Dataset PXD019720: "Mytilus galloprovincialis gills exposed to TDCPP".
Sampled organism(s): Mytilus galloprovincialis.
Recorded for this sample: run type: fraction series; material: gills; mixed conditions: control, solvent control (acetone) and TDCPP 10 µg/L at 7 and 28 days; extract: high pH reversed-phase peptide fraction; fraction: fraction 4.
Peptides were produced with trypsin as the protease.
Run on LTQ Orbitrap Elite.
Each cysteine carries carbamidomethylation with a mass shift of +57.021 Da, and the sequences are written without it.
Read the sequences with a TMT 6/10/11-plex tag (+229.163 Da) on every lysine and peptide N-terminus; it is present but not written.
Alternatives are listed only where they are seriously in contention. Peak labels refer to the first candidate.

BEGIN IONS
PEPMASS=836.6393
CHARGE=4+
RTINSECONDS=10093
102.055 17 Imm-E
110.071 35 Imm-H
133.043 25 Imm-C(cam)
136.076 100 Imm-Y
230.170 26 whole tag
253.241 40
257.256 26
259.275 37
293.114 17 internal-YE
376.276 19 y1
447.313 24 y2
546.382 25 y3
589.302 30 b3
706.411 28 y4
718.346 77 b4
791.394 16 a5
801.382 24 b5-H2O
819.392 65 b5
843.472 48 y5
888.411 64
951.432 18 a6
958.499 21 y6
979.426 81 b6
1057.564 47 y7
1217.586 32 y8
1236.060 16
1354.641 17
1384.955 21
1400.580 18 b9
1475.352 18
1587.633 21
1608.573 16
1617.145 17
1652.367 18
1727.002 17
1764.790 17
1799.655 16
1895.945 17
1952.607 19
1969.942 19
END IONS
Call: ETEETCYEEVLDYVHCVDHCVAK
Assignment confidence: 99%
Elemental formula: C137[13C]8H221N33[15N]2O49S3
Theoretical neutral mass: 3342.5249 Da
Share of listed intensity explained: 65%
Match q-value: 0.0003
Protein: Cytochrome b-c1 complex subunit 6 (MGAL_10B044473, A0A8B6F2U6)
Location: 65-87
Protein's organism: Mytilus galloprovincialis
Observed mass: 3342.528 Da